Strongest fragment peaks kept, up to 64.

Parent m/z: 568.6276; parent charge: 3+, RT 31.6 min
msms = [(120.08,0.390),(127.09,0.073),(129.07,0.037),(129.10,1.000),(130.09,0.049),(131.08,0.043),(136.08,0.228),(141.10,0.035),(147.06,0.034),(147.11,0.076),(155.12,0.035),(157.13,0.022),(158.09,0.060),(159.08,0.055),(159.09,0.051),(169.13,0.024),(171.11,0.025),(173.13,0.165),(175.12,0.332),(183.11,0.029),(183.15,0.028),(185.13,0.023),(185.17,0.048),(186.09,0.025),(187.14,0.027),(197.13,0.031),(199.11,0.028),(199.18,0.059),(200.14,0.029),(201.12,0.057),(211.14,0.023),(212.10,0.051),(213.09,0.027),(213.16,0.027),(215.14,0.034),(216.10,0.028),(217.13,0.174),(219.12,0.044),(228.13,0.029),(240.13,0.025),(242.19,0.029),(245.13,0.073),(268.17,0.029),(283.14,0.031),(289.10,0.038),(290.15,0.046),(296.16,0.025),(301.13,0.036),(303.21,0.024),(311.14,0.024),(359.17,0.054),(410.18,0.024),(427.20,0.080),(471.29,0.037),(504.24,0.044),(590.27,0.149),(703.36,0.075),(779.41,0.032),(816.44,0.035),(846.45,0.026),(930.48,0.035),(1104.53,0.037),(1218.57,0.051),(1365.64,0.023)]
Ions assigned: 120.08 imm(F), 175.12 y1, 136.08 imm(Y), 590.27 y4, 427.20 y3, 703.36 y5, 158.09 y1-NH3, 359.17 PFN internal, 1218.57 y9, 290.15 y2, 1104.53 y8, 816.44 y6, 930.48 y7, 242.19 b2, 410.18 y3-NH3, 1365.64 y10
Interpretation: LKPFNC[Propionamide]NLLYHDR
Chance of being right: 90%
Molecular formula: C77H118N22O20S
Calculated monoisotopic mass: 1702.8613 Da
Precursor mass error: -0.2 ppm
Bonds covered: 11 of 12

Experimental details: The proteins had been digested by trypsin. For these spectra the fragmentation method was HCD.